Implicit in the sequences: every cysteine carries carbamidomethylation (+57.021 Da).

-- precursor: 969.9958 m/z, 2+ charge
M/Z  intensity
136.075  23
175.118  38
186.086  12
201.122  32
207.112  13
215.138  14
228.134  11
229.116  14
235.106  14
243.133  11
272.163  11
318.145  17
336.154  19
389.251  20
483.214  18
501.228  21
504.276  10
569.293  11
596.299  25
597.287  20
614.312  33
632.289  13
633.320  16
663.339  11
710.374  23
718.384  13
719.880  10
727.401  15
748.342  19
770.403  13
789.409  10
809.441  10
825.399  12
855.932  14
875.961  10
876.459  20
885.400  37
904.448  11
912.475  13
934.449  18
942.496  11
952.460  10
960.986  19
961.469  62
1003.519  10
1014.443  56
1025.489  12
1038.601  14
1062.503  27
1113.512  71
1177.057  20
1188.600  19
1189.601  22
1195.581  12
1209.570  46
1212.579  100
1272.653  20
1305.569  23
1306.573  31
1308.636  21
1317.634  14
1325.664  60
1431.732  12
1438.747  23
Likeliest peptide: DLGNTLLVVEHDEDTIR
Assignment confidence: toss-up, 45%
Other contenders: DLGNTLIVVEHDEDTIR [toss-up, 45%]
Assigned peaks (best match):
y(1)+ +R 175.118
y(3)+ +TI 389.251
y(4)+ +D 504.276
y(5)+ +E 633.320
y(6)+ +D 748.342
y(7)+ +H 885.400
y(8)+ +E 1014.443
y(9)+ +V 1113.512
y(10)+ +V 1212.579
y(11)+ +L 1325.664
y(11)++ 663.339
y(12)+ +L 1438.747
y(12)++ 719.880
y(13)++ +T 770.403
y(15)++ +GN 855.932
y(16)++ +L 912.475
b(2)+ +DL 229.116
b(5)+ +GNT 501.228
b(6)+ +L 614.312
b(7)+ +L 727.401
y(11)-NH3+ 1308.636
b(5)-H2O+ 483.214
b(6)-H2O+ 596.299
b(6)-NH3+ 597.287
b(7)-NH3+ 710.374
b(8)-NH3+ 809.441
a(2)+ 201.122
parent-H2O++ 960.986
parent-NH3++ 961.469
int(TL) 215.138

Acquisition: Proteins were digested with trypsin. The mass spectrometer used was Q Exactive, with HCD as the fragmentation method.